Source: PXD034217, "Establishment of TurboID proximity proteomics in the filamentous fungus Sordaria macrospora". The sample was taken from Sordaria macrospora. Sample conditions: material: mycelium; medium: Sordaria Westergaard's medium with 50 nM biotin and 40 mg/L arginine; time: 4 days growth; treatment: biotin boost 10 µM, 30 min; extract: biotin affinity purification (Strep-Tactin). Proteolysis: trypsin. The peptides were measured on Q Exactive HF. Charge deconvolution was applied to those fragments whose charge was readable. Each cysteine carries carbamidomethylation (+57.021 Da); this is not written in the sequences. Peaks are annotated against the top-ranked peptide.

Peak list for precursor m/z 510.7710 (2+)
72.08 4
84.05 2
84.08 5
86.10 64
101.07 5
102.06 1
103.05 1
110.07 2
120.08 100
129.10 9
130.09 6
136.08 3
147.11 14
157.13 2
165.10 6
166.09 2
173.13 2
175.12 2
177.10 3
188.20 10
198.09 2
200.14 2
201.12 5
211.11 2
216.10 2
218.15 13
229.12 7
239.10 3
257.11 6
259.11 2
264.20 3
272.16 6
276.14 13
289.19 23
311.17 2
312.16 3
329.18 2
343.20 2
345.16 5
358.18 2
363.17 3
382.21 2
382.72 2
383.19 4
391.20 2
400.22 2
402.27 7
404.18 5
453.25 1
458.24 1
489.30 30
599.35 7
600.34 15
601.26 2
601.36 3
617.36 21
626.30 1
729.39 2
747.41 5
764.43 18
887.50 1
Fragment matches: 147.11 (y1), 218.15 (y2), 289.19 (y3), 402.27 (y4), 489.30 (y5), 617.36 (y6), 764.43 (y7), 382.72 (y7++), 257.11 (b2), 404.18 (b3), 129.10 (y1-H2O), 130.09 (y1-NH3), 200.14 (y2-H2O), 201.12 (y2-NH3), 272.16 (y3-NH3), 599.35 (y6-H2O), 600.34 (y6-NH3), 747.41 (y7-NH3), 239.10 (b2-H2O), 601.26 (b5-H2O), 229.12 (a2), 198.09 (internal QS-H2O), 216.10 (internal QS), 276.14 (internal FQ), 311.17 (internal QSI-H2O), 329.18 (internal QSI), 343.20 (internal SIAA), 345.16 (internal FQS-H2O), 363.17 (internal FQS), 400.22 (internal QSIA), 84.05 (immonium Q-NH3), 84.08 (immonium K-NH3), 86.10 (immonium L/I), 101.07 (immonium Q), 120.08 (immonium F)
Match: [Formyl]-DIFQSIAAK
Confidence in the match: fairly confident
Alternative assignments: none in contention
Modifications: formylation on the N-terminus
Chemical formula: C46H73N11O15
Calculated mass: 1019.5288 Da
Explained intensity: 86%
Backbone bonds with an ion: 7 of 8
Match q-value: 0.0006
Protein match: 6-phosphogluconate dehydrogenase, decarboxylating (SMACR_02832, A0A8S9A005)
Residues: 157-165
Precursor neutral mass: 1019.527 Da